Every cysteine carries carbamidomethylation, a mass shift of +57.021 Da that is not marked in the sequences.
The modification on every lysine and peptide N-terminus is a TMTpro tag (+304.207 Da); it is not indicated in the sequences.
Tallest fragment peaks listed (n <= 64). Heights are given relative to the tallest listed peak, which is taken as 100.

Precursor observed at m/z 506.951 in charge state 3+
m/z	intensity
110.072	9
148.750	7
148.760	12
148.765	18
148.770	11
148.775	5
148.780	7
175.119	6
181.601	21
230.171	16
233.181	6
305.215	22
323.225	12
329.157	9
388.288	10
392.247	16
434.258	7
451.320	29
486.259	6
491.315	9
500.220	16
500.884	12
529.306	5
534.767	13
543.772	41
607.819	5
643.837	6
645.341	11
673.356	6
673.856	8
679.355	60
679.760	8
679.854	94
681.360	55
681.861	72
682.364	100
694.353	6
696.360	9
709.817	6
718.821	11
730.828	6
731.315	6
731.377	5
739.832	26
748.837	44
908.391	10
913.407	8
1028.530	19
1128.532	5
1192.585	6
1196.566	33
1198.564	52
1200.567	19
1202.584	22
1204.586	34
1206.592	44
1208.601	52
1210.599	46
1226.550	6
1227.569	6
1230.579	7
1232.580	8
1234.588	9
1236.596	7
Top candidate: SVPAASGGDK and a sodium ion in place of a proton (+21.982 Da), position not fixed by the fragments (30%)
Ions assigned: 305.215 = whole tag, 392.247 = b1, 451.320 = y1, 491.315 = b2, 1028.530 = y8

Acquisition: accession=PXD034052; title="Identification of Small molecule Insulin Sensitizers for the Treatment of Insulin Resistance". Material from Mus musculus was analysed. Reduction, alkylation, SP3 cleanup, trypsin/Lys-C digestion, TMTpro-16plex labelling, pooling, basic pH reverse-phase fractionation (24 fractions, 12 analysed), stage-tip desalting, LC-MS/MS on Orbitrap Eclipse. The sample: multiplex: pooled TMTpro-16plex channels of mixed experimental conditions. Enzymatic digestion was performed using trypsin. Peptides were fragmented with HCD and the spectra were recorded on Orbitrap Eclipse.